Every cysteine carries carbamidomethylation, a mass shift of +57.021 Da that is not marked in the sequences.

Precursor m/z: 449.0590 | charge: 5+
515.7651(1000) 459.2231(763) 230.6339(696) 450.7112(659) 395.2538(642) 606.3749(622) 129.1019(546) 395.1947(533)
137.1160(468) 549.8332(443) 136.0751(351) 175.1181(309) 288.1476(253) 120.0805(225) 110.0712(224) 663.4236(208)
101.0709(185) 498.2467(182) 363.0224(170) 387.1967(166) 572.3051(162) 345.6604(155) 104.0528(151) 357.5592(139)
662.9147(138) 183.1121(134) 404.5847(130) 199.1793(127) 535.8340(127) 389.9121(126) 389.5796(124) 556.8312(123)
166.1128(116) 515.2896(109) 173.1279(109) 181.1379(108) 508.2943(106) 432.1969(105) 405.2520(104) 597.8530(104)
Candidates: {"RTEKKLKDVLLQVDDERR": 0.99}
Modified residues: none
Molecular formula: C95H169N31O31
Calculated mass: 2240.2601 Da
Explained intensity: 58%
Protein's organism: Homo sapiens
Neutral mass: 2240.259 Da
Order not shown by the fragments: R1-E3, K5-V9
Ion assignments: y1 175.1181; y2++ 166.1128; y3++ 230.6339; y4++ 288.1476; y5++ 345.6604; y6++ 395.1947; y7++ 459.2231; y8++ 515.7651; y9++ 572.3051; b3 387.1967; b4 515.2896; b9++ 549.8332; b10++ 606.3749; b10+++ 404.5847; b11++ 662.9147; y7-NH3++ 450.7112; Q immonium 101.0709

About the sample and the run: Source organism: Homo sapiens. Conditions of this sample: material: cell lysate; method: SILAC, Q Exactive; silac pair: MCF-10A vs MCF-7. Protease for the digest: trypsin. Fragmentation mode: HCD.